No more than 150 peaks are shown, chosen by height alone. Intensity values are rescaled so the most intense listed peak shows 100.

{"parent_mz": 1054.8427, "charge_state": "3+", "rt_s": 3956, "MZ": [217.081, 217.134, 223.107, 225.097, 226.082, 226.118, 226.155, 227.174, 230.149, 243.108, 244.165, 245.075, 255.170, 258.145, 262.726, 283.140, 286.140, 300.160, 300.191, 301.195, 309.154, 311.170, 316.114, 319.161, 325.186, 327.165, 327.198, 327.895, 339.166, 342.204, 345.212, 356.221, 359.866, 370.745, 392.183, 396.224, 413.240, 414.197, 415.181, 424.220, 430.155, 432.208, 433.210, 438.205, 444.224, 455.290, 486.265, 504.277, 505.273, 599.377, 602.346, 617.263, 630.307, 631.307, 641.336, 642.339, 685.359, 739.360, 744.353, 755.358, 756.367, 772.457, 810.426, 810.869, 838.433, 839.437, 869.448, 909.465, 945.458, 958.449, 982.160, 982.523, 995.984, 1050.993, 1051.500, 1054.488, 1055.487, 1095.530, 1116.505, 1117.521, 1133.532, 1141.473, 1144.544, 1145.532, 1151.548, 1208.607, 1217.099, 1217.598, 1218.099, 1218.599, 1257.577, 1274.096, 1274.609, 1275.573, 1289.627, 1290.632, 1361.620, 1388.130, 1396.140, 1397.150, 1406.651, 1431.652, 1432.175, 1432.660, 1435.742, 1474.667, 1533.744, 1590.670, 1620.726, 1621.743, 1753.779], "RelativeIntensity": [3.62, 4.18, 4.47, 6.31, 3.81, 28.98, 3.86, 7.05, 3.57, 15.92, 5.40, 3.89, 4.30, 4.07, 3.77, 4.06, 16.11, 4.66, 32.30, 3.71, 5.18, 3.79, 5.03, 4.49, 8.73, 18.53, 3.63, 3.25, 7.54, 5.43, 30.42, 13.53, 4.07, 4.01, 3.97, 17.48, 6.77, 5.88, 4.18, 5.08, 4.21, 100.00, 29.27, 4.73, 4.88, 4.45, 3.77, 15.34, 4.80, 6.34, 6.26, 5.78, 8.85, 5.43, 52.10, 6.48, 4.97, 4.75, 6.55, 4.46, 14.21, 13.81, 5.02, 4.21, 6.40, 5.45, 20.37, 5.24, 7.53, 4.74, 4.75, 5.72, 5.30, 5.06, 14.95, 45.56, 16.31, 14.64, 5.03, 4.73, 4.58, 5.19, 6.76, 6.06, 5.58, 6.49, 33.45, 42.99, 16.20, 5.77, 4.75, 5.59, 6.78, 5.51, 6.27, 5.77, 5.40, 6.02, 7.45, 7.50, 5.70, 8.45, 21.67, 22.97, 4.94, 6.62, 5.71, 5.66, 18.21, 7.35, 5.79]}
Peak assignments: 319.16: y3+ +DGK; 504.28: y5+ +GK; 641.34: y6+ +H; 756.37: y7+ +D; 869.45: y8+ +L; 982.52: y9+ +I; 1289.63: y11+ +C[Carbamidomethyl]F; 1620.73: y14+ +SED; 810.87: y14++; 1217.10: y22++; 1396.14: y25++ +DEN; 1431.65: y26++ +A; 300.19: b3+ +SLV; 486.27: y5-H2O+; 958.45: y17-NH3++; 1050.99: y19-NH3++; 286.14: internal VAD; 316.11: internal ADE; 342.20: internal ILD; 415.18: internal VADE; 430.16: internal ADEN; 444.22: internal PFAQ; 301.20: b3+ isotope; 642.34: y6+ isotope; 1051.50: y19-NH3++ isotope; 1217.60: y22++ isotope; 1218.10: y22++ 2nd isotope; 1218.60: y22++ 3rd isotope; 1290.63: y11+ isotope; 1621.74: y14+ isotope
Proposed peptide: SLVADENPFAQGALKSEDC[Carbamidomethyl]FILDHGKDGK selected as M+1
Confidence in the match: 85%
Other contenders: something else [15%]
Formula: C137H213N37O47S
Theoretical neutral mass: 3160.5135 Da
Share of listed intensity explained: 34%
Bond coverage: 11 of 28
Protein match: Gelsolin (GSN, P06396)

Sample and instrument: The material is from Homo sapiens. Sample conditions: clinical group: rheumatoid arthritis; material: CD4+ T cells; method: LC-MS/MS Q Exactive. Fragmentation mode: HCD.